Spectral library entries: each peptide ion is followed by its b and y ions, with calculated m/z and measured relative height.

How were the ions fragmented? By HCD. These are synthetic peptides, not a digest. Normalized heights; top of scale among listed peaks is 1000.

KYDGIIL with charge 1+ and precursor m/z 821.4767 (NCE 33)
<pre>
577.298 (rel. 1000) b5
690.382 (rel. 560) b6
407.193 (rel. 480) b3
245.186 (rel. 140) y2
292.166 (rel. 130) b2
464.214 (rel. 120) b4
693.382 (rel. 30) y6
</pre>

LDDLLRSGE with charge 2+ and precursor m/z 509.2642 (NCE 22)
<pre>
789.410 (rel. 1000) y7
561.299 (rel. 720) y5
229.118 (rel. 580) b2
904.437 (rel. 570) y8
344.145 (rel. 450) b3
448.215 (rel. 430) y4
674.383 (rel. 270) y6
457.229 (rel. 250) b4
726.414 (rel. 190) b6
292.114 (rel. 140) y3
148.060 (rel. 100) y1
570.313 (rel. 90) b5
870.468 (rel. 80) b8
205.082 (rel. 60) y2
813.446 (rel. 60) b7
435.738 (rel. 40) b8^2+
395.209 (rel. 20) y7^2+
452.722 (rel. 20) y8^2+
</pre>

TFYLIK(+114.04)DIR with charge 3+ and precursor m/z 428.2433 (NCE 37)
<pre>
288.203 (rel. 1000) y2
758.452 (rel. 310) y5
645.368 (rel. 300) y4
249.123 (rel. 240) b2
403.230 (rel. 220) y3
175.119 (rel. 180) y1
871.536 (rel. 150) y6
412.187 (rel. 90) b3
379.730 (rel. 30) y5^2+
1034.599 (rel. 10) y7
</pre>

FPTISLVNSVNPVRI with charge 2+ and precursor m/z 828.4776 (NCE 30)
<pre>
1197.695 (rel. 1000) y11
898.510 (rel. 770) y8
997.579 (rel. 620) y9
784.468 (rel. 400) y7
346.176 (rel. 380) b3
1110.663 (rel. 340) y10
1411.827 (rel. 340) y13
484.324 (rel. 330) y4
598.367 (rel. 280) y5
754.943 (rel. 280) y14^2+
1310.779 (rel. 210) y12
245.128 (rel. 200) b2
697.436 (rel. 200) y6
762.930 (rel. 140) b14^2+
459.260 (rel. 100) b4
546.292 (rel. 80) b5
659.376 (rel. 70) b6
758.445 (rel. 70) b7
288.203 (rel. 60) y2
872.488 (rel. 50) b8
1172.631 (rel. 20) b11
</pre>